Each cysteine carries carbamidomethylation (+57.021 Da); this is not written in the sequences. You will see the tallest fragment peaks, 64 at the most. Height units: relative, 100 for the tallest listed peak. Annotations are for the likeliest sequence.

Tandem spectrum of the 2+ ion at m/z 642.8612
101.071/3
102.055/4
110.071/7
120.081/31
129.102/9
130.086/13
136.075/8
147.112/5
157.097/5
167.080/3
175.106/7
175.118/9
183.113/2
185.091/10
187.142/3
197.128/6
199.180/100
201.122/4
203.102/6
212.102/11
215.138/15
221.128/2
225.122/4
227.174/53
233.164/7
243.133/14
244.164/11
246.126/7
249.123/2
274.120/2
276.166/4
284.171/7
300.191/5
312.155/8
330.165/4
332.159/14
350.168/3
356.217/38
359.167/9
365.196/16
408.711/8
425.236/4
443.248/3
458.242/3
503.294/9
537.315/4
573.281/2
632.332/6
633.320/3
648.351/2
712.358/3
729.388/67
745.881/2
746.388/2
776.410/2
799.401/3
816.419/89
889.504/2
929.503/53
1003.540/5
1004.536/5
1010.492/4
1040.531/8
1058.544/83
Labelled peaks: y1 (175.118) | y2 (276.166) | y4 (503.294) | y5 (632.332) | y6 (729.388) | y6^2 (365.196) | y7 (816.419) | y7^2 (408.711) | y8 (929.503) | y9 (1058.544) | b2 (227.174) | b3 (356.217) | y6-NH3 (712.358) | y9-H2O (1040.531) | a2 (199.180) | SP-CO internal (157.097) | SP-H2O internal (167.080) | IS-H2O internal (183.113) | SP internal (185.091) | LT-CO internal (187.142) | LT-H2O internal (197.128) | IS internal (201.122) | LT internal (215.138) | IE-H2O internal (225.122) | IE internal (243.133) | EIS-H2O internal (312.155) | EIS internal (330.165) | IEIS internal (443.248) | imm. E (102.055)
Sequences that fit:
1. LIEISPENLTR, 99%
Chemical formula: C56H97N15O19
Calculated monoisotopic mass: 1283.7085 Da
Bonds covered: 8 of 10
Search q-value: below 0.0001
Protein: Adenosylmethionine-8-amino-7-oxononanoate aminotransferase (bioA, A0ABM5M0F2)
Protein positions: 95-105
Neutral mass: 1283.708 Da
Further peaks fit a co-eluting peptide: TTFLPNFVNIQNHIHK [z=3] - y1 (147.112) | b2 (203.102) | y2 (284.171) | b3 (350.168) | y6 (776.410) | y7 (889.504) | y8 (1003.540)

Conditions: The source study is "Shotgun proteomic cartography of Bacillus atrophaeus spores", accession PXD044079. Sample organism: Bacillus atrophaeus ATCC 9372. Experimental condition: strain: ATCC 9372; material: spores; extract: SDS-PAGE single band, trypsin digest. The peptides come from proteins digested with trypsin. The instrument in this experiment was Q Exactive HF.